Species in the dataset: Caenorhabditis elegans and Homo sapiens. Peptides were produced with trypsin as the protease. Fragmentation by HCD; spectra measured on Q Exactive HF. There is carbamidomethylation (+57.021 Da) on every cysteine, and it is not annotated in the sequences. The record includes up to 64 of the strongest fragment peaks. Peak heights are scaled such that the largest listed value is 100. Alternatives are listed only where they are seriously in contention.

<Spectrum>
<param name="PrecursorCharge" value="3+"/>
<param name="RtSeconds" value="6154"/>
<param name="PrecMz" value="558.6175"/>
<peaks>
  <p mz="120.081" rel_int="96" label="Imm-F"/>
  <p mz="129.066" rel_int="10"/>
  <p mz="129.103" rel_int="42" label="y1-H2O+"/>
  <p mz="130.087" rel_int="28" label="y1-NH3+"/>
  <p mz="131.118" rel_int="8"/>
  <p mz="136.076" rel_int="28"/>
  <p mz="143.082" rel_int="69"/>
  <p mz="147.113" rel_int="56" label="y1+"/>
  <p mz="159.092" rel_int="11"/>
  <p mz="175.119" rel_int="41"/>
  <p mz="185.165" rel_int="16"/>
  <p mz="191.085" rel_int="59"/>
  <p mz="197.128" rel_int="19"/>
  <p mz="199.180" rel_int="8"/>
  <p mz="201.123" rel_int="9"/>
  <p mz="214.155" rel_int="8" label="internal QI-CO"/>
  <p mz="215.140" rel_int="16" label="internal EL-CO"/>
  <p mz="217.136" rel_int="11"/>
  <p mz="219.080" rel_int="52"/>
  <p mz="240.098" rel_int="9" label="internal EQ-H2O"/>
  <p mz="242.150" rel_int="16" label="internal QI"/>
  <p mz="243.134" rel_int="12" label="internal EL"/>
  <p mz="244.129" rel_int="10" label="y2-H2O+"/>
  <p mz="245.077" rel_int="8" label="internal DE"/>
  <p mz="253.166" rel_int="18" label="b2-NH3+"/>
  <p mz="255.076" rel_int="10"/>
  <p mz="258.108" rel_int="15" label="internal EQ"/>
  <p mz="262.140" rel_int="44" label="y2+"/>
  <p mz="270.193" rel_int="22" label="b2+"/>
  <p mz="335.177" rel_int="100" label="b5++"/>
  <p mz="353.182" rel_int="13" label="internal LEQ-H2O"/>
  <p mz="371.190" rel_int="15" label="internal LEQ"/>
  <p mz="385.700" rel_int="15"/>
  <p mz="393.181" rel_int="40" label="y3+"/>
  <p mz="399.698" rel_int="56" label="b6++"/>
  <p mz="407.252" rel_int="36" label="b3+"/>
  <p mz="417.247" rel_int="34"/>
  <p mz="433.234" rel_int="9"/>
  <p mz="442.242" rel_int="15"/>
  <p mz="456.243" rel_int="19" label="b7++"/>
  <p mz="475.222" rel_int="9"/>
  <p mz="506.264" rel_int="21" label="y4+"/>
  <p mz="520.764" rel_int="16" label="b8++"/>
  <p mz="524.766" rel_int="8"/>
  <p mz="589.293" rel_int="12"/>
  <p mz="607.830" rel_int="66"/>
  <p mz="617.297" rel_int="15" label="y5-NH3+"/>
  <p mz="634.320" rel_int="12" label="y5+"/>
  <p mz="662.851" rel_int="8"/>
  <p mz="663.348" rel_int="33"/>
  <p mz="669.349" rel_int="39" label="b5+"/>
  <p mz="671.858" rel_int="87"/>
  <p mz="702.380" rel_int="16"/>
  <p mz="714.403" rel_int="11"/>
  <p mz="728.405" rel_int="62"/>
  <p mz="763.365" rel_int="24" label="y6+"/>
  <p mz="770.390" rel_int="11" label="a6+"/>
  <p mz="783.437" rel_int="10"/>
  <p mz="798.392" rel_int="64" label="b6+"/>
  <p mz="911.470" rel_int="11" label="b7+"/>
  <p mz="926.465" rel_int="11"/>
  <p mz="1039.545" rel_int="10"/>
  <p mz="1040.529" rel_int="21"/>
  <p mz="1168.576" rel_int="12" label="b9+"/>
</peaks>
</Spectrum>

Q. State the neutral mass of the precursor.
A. Using (m/z − 1.00728) × 3, the mass is 1672.831 Da.

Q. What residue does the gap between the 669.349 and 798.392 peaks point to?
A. The gap is 129.043, which matches glutamate (E), residue mass 129.043.

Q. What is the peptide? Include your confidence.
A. LRHFDELEQIMDK (confidence 0.99)

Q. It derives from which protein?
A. SWI/SNF complex subunit SMARCC2 (swsn-1, H8ESF3, Caenorhabditis elegans), residues 491 to 503.